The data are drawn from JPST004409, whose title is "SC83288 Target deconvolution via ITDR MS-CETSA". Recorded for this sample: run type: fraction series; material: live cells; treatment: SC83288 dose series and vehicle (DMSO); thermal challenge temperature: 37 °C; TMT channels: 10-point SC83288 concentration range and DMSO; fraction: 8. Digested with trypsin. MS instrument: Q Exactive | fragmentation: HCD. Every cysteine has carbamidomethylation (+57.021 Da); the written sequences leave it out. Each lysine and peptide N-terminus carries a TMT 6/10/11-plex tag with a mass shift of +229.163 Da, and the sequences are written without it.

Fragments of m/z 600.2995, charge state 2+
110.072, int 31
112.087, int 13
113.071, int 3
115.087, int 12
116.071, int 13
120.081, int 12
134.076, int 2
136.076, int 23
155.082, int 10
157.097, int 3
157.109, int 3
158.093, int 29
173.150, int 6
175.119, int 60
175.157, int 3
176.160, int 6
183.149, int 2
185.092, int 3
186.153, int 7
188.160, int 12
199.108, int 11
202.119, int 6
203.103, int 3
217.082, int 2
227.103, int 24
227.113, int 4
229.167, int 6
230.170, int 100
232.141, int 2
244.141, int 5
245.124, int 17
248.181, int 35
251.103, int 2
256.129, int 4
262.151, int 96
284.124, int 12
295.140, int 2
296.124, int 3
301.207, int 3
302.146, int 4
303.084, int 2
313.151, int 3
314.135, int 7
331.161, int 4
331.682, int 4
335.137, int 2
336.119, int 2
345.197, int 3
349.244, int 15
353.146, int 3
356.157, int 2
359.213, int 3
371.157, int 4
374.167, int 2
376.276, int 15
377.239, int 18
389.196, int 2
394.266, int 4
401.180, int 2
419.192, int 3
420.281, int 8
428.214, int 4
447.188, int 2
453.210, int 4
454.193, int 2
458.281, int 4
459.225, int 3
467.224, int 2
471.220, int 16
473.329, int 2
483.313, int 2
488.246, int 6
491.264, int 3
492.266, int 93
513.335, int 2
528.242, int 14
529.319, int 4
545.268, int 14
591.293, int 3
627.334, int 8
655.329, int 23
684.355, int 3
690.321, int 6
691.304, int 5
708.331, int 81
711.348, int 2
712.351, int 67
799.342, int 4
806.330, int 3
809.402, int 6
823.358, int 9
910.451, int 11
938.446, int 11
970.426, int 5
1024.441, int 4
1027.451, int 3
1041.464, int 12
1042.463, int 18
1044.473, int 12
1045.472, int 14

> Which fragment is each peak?
y1 +R (175.119), y2 +S (262.151), y4 +PE (488.246), y5 +G (545.268), y6 +Y (708.331), y7 +D (823.358), b1 +F (377.239), b2 +D (492.266), b3 +Y (655.329), b4 +G (712.351), b5 +P (809.402), b6 +E (938.446), y1-H2O (157.109), y1-NH3 (158.093), y2-H2O (244.141), y2-NH3 (245.124), y3-NH3 (374.167), y4-NH3 (471.220), y5-NH3 (528.242), y6-H2O (690.321), y6-NH3 (691.304), y7-NH3 (806.330), a1 (349.244), a3 (627.334), a4 (684.355), a6 (910.451), precursor-H2O++ (591.293), internal GP (155.082), internal PE-CO (199.108), internal ES (217.082), internal PE (227.103), internal GPE (284.124), internal PES-H2O (296.124), internal PES (314.135), internal DYG (336.119), internal GPES (371.157), internal YGPE (447.188), R-NH3 immonium (112.087), F immonium (120.081), Y immonium (136.076), whole tag (230.170)

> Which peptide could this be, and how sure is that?
- FDYGPESR (near certain, 99%)

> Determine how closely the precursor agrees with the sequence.
Calculation gives m/z 600.2983, hence an error of +1.9 ppm.

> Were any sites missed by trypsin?
Zero.